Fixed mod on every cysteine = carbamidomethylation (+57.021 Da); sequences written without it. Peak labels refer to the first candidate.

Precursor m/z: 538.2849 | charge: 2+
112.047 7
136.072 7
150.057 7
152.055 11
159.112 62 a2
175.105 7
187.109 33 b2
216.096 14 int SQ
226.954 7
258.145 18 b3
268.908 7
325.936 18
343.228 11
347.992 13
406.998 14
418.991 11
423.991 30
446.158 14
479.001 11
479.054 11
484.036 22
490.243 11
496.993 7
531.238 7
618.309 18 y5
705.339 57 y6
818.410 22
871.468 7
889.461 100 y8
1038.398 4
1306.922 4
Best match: SVALSQDDLK
Estimated probability: 0.95
Mods: none | Formula: C45H78N12O18 | Theoretical neutral mass: 1074.5557 Da | Error: -0.4 ppm | Matched intensity: 53% | Observed mass: 1074.555 Da | Order not shown by the fragments: S1-V2, Q6-K10

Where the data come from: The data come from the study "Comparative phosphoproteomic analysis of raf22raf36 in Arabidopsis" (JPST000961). Sampled organism(s): Arabidopsis thaliana. Proteolysis was carried out with trypsin. What were the spectra measured on? TripleTOF 5600.